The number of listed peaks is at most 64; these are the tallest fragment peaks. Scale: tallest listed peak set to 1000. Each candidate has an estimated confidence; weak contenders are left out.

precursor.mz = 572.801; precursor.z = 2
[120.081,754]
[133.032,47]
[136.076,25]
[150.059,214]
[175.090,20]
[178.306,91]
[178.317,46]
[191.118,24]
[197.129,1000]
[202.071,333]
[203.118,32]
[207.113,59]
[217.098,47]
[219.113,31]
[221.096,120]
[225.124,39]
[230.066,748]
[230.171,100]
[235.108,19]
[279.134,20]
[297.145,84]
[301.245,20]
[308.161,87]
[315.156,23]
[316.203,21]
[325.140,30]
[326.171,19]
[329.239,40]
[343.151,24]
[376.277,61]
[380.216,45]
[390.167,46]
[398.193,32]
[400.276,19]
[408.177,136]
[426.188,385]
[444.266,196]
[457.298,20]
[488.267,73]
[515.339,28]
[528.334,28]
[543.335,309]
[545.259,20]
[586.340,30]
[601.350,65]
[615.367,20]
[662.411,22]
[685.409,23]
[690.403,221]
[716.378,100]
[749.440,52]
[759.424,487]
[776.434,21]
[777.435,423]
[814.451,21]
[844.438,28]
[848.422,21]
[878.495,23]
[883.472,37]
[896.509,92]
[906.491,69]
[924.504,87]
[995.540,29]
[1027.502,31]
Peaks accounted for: 150.06 y1 +M, 221.10 y2 +A, 329.24 b1 +(tmt)-V, 444.27 b2 +D, 543.34 b3 +V, 690.40 b4 +F, 777.44 b5 +S, 924.50 b6 +F, 995.54 b7 +A, 759.42 b5-H2O, 906.49 b6-H2O, 301.25 a1, 515.34 a3, 662.41 a4, 749.44 a5, 896.51 a6, 191.12 int. FA-CO, 207.11 int. FS-CO, 217.10 int. FS-H2O, 219.11 int. FA, 235.11 int. FS, 120.08 immonium F, 230.17 tag ion
Sequences that fit:
#1 (tmt)-VDVFSFAM (almost certain)
PTMs: a TMT 6/10/11-plex tag on the N-terminus; Calculated monoisotopic mass: 1143.5837 Da; Intensity explained: 46%; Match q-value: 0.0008; Protein match: Serine/threonine-protein kinase VIK (VIK, Q9XI87); Neutral mass: 1143.587 Da

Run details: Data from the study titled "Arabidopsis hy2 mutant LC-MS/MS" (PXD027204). This sample is of Arabidopsis thaliana origin. The study asks how the phytochromobilin synthase gene HY2 takes part in the salt stress response of Arabidopsis. Seedlings of wild type (Col-4) and the hy2 mutant were treated with 200 mM NaCl or water (mock) for 5 h. Proteins were compared by TMT6-labelled quantitative proteomics with peptide pre-fractionation. The sample: strain: Col-4; material: seedlings; genotype: wild type; medium: half-strength Murashige and Skoog, 1% sucrose, agar; fraction: 5. The proteins were cleaved with trypsin. The spectra come from Orbitrap Fusion Lumos, and fragmentation was by HCD.